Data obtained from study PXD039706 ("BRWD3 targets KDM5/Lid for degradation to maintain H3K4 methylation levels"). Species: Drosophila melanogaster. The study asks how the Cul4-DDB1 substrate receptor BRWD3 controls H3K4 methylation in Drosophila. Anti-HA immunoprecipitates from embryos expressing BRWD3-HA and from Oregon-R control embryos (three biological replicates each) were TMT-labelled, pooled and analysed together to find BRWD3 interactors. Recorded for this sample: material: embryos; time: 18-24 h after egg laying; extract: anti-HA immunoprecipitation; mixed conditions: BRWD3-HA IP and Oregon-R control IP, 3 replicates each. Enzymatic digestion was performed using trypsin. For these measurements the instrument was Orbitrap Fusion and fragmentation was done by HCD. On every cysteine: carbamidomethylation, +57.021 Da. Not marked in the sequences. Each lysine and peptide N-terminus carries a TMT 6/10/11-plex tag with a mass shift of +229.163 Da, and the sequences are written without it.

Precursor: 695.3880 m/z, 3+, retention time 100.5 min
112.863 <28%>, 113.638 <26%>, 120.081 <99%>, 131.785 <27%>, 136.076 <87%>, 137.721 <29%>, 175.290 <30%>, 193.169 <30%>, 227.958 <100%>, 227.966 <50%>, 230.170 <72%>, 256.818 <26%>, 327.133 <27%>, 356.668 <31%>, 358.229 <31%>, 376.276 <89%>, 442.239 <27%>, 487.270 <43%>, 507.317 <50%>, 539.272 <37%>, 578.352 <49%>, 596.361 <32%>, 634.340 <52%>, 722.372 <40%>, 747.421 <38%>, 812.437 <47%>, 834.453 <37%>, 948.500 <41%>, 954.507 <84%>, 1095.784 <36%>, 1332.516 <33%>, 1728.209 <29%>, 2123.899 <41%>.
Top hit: QEPLDAAIYYLAMK - 0.99
Elemental formula: C91[13C]8H156N18[15N]2O26S
Error: -0.4 ppm
Matched intensity: 37%
Bond coverage: 7 of 13
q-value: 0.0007
Source protein: Uncharacterized protein DmX (Rbcn-3A, Q24593)
Measured neutral mass: 2083.142 Da
Order not fixed by the main ion series: P3-D5, I8-L11
Peak labels: immonium Y at 136.076, intact tag at 230.170, b1 at 358.229, y1 at 376.276, b2 at 487.270, y2 at 507.317, y3 at 578.352, b5 at 812.437, b7 at 954.507